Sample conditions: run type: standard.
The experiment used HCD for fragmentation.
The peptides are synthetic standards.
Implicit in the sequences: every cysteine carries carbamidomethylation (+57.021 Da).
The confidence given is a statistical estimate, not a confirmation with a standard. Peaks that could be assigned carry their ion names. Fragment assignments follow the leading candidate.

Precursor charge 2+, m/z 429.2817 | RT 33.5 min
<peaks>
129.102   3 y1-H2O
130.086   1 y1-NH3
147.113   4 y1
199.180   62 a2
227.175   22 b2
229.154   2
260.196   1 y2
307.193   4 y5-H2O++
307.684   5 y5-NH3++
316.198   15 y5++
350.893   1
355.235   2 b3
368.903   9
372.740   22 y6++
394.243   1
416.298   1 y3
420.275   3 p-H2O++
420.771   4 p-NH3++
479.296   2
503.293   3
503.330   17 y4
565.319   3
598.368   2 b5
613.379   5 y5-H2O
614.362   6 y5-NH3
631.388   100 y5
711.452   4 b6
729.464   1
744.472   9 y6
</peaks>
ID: LIQSRLK
Match confidence: secure
Runners-up: n/a
Chemical formula: C38H72N12O10
Calculated mass: 856.5494 Da
Error: -0.7 ppm
Explained intensity: 93%
Bonds covered: 6 of 6
Measured neutral mass: 856.549 Da
Order taken from the database: none